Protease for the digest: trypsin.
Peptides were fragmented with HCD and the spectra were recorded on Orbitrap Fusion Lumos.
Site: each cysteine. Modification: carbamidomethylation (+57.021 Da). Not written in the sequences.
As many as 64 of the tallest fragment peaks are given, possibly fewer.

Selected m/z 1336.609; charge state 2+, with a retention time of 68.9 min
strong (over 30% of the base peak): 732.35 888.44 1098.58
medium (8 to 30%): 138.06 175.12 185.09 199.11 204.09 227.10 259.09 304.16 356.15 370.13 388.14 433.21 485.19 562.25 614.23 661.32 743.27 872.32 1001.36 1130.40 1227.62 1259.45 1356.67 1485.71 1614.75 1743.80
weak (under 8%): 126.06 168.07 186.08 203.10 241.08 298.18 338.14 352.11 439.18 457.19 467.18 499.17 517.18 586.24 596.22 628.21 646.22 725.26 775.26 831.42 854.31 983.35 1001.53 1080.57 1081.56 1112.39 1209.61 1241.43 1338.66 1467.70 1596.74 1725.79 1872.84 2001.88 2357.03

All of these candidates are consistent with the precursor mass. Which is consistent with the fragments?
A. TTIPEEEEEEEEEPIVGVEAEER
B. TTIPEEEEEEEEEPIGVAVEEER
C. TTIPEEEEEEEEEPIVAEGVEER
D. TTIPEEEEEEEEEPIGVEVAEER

B
Matched b and y fragment ions: 16 for A, 19 for B, 15 for C and 17 for D.

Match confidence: firm, 99%
Fragment ions:
mz,ion
175.12,y_1
185.09,b_2-H2O
199.11,internal PE-CO
203.10,b_2
227.10,internal PE
241.08,internal EE-H2O
259.09,internal EE
298.18,b_3-H2O
304.16,y_2
338.14,internal PEE-H2O
356.15,internal PEE
370.13,internal EEE-H2O
388.14,internal EEE
433.21,y_3
485.19,internal PEEE
517.18,internal EEEE
562.25,y_4
614.23,internal PEEEE
661.32,y_5
732.35,y_6
743.27,internal PEEEEE
831.42,y_7
888.44,y_8
1001.53,y_9
1080.57,y_10-H2O
1081.56,y_10-NH3
1098.58,y_10
1209.61,y_11-H2O
1227.62,y_11
1338.66,y_12-H2O
1356.67,y_12
1467.70,y_13-H2O
1485.71,y_13
1596.74,y_14-H2O
1614.75,y_14
1725.79,y_15-H2O
1743.80,y_15
1872.84,y_16
2001.88,y_17
2357.03,y_20